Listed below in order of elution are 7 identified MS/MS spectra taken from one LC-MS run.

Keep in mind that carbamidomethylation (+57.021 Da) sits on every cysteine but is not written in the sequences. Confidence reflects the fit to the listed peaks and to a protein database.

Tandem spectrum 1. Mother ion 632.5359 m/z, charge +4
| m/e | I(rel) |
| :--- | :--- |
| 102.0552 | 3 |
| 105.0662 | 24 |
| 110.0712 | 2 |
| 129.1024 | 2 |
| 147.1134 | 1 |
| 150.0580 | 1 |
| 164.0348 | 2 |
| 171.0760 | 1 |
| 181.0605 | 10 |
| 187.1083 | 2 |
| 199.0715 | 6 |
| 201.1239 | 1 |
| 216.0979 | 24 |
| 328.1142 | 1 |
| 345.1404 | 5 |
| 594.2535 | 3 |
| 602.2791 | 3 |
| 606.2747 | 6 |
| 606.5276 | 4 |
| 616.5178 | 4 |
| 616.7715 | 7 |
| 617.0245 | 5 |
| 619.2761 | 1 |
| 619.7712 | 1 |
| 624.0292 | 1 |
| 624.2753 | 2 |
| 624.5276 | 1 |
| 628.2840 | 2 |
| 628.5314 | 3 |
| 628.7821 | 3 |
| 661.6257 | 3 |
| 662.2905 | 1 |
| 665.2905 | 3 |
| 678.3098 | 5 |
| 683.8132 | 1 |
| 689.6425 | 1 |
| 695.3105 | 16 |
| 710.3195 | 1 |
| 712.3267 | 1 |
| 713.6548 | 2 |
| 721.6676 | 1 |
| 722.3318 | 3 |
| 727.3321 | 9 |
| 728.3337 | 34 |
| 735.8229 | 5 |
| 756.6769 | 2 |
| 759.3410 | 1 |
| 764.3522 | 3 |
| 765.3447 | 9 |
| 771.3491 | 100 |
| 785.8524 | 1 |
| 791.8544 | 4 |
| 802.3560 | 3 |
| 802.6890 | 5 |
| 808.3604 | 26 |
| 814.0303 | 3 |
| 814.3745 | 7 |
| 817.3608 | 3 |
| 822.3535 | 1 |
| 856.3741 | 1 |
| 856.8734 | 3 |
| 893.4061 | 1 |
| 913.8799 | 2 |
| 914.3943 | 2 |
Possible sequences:
- SQEVTRDEESTRSEEVTREEM (99%)
Ion assignments:
102.0552 E immonium
150.0580 y1
199.0715 b2-NH3
201.1239 int VT
216.0979 b2
328.1142 b3-NH3
345.1404 b3
628.2840 parent-NH3⁴⁺
628.5314 parent-NH3⁴⁺ iso1
628.7821 parent-NH3⁴⁺ iso2
661.6257 y16³⁺
665.2905 y5
683.8132 y11²⁺
695.3105 y17³⁺
727.3321 y12²⁺
728.3337 y18³⁺
764.3522 y6
771.3491 y19³⁺
791.8544 y13²⁺
814.0303 y20³⁺
856.3741 y14²⁺
893.4061 y7
913.8799 y15²⁺

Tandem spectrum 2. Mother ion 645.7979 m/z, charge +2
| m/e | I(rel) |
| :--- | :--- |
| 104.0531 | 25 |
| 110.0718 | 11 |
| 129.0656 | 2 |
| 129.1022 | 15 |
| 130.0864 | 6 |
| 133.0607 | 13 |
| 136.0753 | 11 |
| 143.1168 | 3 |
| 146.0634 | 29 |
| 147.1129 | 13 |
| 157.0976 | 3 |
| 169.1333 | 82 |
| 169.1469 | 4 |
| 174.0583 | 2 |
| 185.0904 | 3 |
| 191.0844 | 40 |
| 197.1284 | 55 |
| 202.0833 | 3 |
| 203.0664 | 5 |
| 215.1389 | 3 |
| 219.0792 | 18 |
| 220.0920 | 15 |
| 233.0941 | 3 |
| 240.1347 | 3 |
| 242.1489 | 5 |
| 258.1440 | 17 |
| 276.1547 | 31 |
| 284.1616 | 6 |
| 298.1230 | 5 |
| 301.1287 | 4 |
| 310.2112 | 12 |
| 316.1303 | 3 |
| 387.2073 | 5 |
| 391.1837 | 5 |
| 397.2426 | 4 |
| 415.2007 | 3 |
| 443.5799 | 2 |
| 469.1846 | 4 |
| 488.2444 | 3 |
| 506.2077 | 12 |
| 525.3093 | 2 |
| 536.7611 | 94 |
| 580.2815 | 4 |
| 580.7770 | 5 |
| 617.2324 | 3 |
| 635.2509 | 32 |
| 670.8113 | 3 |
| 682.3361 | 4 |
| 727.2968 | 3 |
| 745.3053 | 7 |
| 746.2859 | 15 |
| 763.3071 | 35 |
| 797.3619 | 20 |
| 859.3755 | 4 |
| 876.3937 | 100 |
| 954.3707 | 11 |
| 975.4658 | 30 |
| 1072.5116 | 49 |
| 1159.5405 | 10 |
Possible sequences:
- MSPVLQEDDEK (99%)
Ion assignments:
104.0531 M immonium
129.1022 y1-H2O
130.0864 y1-NH3
147.1129 y1
157.0976 int SP-CO
169.1333 int PV-CO
185.0904 int SP
191.0844 a2
197.1284 int PV
219.0792 b2
242.1489 int LQ
258.1440 y2-H2O
276.1547 y2
284.1616 int SPV
298.1230 b3-H2O
310.2112 int PVL
316.1303 b3
387.2073 a4
391.1837 y3
397.2426 int SPVL
415.2007 b4
506.2077 y4
536.7611 y9²⁺
580.2815 y10²⁺
617.2324 y5-H2O
635.2509 y5
682.3361 int PVLQED
745.3053 y6-H2O
746.2859 y6-NH3
763.3071 y6
859.3755 y7-NH3
876.3937 y7
975.4658 y8
1072.5116 y9
1159.5405 y10

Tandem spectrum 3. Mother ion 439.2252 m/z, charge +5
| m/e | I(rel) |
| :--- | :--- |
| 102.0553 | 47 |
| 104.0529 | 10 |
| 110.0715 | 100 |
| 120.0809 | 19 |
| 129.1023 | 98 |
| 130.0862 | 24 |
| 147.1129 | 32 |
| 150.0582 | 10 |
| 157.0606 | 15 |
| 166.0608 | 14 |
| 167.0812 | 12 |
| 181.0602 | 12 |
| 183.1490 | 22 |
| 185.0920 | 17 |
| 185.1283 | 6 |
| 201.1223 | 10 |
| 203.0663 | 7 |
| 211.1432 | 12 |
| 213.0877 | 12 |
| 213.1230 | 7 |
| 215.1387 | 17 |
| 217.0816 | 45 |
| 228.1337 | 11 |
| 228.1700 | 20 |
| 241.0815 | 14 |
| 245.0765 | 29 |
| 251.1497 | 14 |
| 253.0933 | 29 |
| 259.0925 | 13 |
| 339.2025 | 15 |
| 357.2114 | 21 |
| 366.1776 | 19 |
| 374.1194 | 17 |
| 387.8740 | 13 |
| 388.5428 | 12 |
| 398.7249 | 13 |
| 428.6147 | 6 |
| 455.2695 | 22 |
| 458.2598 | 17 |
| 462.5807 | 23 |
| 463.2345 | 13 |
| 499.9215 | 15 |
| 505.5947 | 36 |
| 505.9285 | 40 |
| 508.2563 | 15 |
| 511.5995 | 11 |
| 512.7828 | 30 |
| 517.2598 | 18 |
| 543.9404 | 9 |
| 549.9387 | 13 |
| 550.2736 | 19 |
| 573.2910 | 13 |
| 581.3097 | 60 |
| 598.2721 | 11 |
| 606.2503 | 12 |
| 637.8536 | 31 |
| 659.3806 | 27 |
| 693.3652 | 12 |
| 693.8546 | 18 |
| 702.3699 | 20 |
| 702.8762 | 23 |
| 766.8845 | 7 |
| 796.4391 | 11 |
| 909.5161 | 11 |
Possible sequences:
- KVETSDEEIHDLHQRIDK (99%)
Ion assignments:
102.0553 E immonium
110.0715 H immonium
129.1023 y1-H2O
130.0862 y1-NH3
147.1129 y1
203.0663 int SD
211.1432 b2-NH3
217.0816 int DE-CO
228.1700 b2
241.0815 int EE-H2O
245.0765 int DE
251.1497 int IH
253.0933 int HD
259.0925 int EE
339.2025 b3-H2O
357.2114 b3
366.1776 int IHD
374.1194 int DEE
387.8740 y9³⁺
398.7249 y6²⁺
455.2695 y7²⁺
458.2598 b4
511.5995 y12³⁺
512.7828 y8²⁺
549.9387 y13³⁺
550.2736 y13³⁺ iso1
581.3097 y9²⁺
637.8536 y10²⁺
659.3806 y5
693.3652 y11-H2O²⁺
693.8546 y11-NH3²⁺
702.3699 y11²⁺
702.8762 y11²⁺ iso1
766.8845 y12²⁺
796.4391 y6
909.5161 y7

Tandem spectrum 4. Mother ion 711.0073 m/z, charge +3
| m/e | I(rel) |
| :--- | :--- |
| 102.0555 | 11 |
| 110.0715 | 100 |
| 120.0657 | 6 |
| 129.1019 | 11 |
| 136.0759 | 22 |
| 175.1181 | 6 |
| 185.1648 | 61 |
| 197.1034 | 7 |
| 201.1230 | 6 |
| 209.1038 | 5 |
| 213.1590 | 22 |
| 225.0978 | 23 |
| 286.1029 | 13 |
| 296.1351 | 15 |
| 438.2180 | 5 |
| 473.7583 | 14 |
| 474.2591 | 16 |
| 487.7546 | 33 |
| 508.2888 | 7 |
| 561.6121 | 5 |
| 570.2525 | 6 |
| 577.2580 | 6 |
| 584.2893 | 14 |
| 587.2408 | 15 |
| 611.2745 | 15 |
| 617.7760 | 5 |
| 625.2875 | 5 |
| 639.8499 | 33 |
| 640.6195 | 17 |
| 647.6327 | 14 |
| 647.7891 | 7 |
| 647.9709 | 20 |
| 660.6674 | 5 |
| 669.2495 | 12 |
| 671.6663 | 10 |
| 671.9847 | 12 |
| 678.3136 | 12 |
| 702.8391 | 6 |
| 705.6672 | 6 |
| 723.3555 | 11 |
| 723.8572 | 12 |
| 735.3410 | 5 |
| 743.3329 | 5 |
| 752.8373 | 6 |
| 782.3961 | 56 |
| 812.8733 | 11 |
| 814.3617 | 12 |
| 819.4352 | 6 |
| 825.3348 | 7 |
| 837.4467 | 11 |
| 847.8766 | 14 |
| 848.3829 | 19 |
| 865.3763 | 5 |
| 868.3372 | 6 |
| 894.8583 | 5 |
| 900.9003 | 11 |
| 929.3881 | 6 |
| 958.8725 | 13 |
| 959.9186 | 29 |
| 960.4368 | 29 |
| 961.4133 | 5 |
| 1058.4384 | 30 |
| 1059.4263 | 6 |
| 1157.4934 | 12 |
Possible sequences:
- VISHAISEHVEDAGVHSGDAT (99%)
Ion assignments:
102.0555 y1-H2O
110.0715 H immonium
120.0657 y1
185.1648 a2
197.1034 int SH-CO
201.1230 int IS
209.1038 int HA
213.1590 b2
225.0978 int SH
296.1351 int SHA
487.7546 b9²⁺
508.2888 b5
570.2525 y12-H2O²⁺
587.2408 y6
611.2745 y18³⁺
647.7891 y13²⁺
723.3555 b14²⁺
723.8572 b14²⁺ iso1
743.3329 y8
814.3617 y9
819.4352 b8-H2O
837.4467 b8
847.8766 y17²⁺
848.3829 y17²⁺ iso1
929.3881 y10
959.9186 y19²⁺
1058.4384 y11
1157.4934 y12

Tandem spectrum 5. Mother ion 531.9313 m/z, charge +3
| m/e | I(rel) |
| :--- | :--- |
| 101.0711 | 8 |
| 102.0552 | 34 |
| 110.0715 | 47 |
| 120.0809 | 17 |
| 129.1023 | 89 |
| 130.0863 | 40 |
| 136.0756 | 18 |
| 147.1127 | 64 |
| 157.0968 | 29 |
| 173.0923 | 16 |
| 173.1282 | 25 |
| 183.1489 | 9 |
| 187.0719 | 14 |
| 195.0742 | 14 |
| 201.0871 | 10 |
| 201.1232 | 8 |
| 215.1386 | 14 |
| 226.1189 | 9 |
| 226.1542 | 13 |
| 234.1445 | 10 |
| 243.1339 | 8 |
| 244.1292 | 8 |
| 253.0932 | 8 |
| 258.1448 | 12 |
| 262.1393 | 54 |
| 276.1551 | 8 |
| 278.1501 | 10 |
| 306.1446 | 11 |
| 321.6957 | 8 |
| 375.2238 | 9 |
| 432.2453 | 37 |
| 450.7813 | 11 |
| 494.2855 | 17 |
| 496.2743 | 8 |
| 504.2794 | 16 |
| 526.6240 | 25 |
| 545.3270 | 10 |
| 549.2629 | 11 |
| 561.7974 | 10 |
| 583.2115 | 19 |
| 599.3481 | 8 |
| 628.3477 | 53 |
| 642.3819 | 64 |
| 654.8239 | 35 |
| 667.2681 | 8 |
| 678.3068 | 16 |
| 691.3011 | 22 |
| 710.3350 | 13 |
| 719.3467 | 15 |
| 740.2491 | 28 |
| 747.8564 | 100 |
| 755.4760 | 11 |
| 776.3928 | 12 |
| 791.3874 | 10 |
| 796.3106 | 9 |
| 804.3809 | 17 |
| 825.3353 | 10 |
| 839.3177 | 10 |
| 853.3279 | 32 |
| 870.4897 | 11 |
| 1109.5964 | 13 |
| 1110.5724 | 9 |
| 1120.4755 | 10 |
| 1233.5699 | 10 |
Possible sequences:
- VGEGEDHDIPIGIDK (99%)
Ion assignments:
102.0552 E immonium
110.0715 H immonium
129.1023 a2
130.0863 y1-NH3
147.1127 y1
157.0968 b2
187.0719 int GE
244.1292 y2-H2O
253.0932 int DH
258.1448 a3
262.1393 y2
321.6957 y6²⁺
375.2238 y3
432.2453 y4
496.2743 int PIGID
504.2794 y9²⁺
545.3270 y5
561.7974 y10²⁺
642.3819 y6
654.8239 y12²⁺
710.3350 y13-H2O²⁺
719.3467 y13²⁺
747.8564 y14²⁺
839.3177 b8
870.4897 y8

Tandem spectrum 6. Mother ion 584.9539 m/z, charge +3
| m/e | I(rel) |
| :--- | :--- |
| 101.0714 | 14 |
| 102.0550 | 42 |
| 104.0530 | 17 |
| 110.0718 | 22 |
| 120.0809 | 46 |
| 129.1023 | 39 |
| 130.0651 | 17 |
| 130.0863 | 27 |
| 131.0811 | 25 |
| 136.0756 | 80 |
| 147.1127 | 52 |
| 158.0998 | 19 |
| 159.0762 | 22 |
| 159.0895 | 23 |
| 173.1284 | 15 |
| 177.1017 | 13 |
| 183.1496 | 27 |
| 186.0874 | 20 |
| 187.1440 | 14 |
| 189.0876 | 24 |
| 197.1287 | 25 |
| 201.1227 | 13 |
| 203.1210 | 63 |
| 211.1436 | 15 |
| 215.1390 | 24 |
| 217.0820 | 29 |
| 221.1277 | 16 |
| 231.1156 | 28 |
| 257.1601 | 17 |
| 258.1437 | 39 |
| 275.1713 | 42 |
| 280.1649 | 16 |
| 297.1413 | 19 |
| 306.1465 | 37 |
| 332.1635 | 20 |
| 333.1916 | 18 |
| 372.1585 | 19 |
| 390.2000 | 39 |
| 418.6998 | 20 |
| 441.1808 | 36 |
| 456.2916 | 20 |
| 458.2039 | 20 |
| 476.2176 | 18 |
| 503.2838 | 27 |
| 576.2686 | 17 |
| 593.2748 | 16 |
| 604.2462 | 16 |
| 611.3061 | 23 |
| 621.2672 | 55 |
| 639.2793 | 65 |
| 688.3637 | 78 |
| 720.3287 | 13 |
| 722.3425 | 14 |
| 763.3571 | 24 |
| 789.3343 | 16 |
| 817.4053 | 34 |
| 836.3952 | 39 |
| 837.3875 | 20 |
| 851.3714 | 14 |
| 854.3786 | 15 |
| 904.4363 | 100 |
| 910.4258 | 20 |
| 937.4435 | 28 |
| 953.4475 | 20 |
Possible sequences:
- QLM(+15.99)SYPLSEGQLDQK (99%)
Ion assignments:
101.0714 a1
102.0550 E immonium
104.0530 M immonium
129.1023 y1-H2O
130.0863 y1-NH3
136.0756 Y immonium
147.1127 y1
173.1284 int LS-CO
183.1496 int PL-CO
186.0874 int GQ
189.0876 int SE-CO
201.1227 int LS
211.1436 int PL
217.0820 int SE
257.1601 y2-H2O
258.1437 y2-NH3
275.1713 y2
372.1585 b3-NH3
390.2000 y3
458.2039 b4-H2O
476.2176 b4
503.2838 y4
621.2672 b5-H2O
639.2793 b5
688.3637 y6
817.4053 y7
904.4363 y8

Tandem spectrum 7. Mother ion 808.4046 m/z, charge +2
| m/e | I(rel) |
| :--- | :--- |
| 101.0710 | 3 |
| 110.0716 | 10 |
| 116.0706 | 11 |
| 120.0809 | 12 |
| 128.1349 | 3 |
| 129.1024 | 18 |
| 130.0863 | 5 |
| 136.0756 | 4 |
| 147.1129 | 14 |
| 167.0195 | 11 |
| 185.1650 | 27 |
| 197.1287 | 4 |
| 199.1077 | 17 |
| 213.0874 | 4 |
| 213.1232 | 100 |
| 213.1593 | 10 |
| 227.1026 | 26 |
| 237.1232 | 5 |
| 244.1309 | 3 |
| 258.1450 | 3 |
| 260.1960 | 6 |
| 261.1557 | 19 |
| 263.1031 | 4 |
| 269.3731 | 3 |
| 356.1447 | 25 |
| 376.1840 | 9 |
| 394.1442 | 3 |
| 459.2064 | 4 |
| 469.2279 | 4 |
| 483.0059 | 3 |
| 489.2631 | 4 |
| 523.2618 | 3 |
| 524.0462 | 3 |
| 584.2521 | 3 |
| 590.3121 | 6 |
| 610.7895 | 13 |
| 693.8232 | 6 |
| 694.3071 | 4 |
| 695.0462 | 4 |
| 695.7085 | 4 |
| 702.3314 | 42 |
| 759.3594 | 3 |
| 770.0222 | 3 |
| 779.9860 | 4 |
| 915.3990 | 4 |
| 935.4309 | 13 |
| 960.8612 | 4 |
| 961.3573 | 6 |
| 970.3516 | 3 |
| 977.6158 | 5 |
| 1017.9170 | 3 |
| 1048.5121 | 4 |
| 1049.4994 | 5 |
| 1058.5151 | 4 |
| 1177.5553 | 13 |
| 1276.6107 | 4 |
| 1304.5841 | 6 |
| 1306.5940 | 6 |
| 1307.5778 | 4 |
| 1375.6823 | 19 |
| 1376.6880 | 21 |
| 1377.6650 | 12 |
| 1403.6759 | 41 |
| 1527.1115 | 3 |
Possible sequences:
- VLPEELDTETIN(+0.98)NK (95%)
Ion assignments:
129.1024 y1-H2O
130.0863 y1-NH3
147.1129 y1
185.1650 a2
213.1593 b2
244.1309 y2-NH3
261.1557 y2
356.1447 int PEE
376.1840 y3
459.2064 y8-H2O²⁺
469.2279 int LPEE
489.2631 y4
584.2521 int PEELD
590.3121 y5
693.8232 y12-NH3²⁺
702.3314 y12²⁺
935.4309 y8
1048.5121 y9
1177.5553 y10
1306.5940 y11

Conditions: The analysed material came from Homo sapiens. Experimental condition: method: Q Exactive, LC-MS/MS. Spectra were acquired by HCD fragmentation.